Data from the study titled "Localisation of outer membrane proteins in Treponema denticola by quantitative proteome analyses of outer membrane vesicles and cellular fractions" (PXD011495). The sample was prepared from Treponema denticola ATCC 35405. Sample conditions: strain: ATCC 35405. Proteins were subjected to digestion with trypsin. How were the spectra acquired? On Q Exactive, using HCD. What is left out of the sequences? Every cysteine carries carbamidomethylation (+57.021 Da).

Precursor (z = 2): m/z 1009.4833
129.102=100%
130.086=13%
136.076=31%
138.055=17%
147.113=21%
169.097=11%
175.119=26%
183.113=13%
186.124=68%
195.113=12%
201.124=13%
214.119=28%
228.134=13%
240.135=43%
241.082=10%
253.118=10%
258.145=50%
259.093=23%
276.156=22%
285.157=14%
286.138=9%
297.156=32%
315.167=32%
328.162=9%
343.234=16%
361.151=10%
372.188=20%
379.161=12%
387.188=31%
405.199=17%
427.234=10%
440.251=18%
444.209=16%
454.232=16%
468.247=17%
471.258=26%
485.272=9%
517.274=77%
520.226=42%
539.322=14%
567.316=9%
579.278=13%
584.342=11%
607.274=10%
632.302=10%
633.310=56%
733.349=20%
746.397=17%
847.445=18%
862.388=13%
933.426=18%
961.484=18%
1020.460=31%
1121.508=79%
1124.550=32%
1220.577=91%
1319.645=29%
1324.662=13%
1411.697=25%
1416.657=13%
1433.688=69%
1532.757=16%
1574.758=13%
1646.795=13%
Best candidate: GKEEYSSIYNTILDEEK
Probability: 99%
Theoretical neutral mass: 2016.9528 Da
Precursor mass error: -0.4 ppm
Bonds covered: 14 of 16
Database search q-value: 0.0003
Protein match: DUF2764 family protein (TDE_1380, Q73MX6)
Organism: Treponema denticola
Explained peaks: 129.10 = y1-H2O | 130.09 = y1-NH3 | 136.08 = Imm-Y | 147.11 = y1 | 169.10 = b2-NH3 | 186.12 = b2 | 258.15 = y2-H2O | 276.16 = y2 | 297.16 = b3-H2O | 315.17 = b3 | 361.15 = int. YNT-H2O | 379.16 = int. YNT | 387.19 = y3-H2O | 405.20 = y3 | 444.21 = b4 | 520.23 = y4 | 579.28 = a5 | 607.27 = b5 | 633.31 = y5 | 746.40 = y6 | 847.45 = y7 | 961.48 = y8 | 1124.55 = y9 | 1324.66 = y11 | 1411.70 = y12 | 1574.76 = y13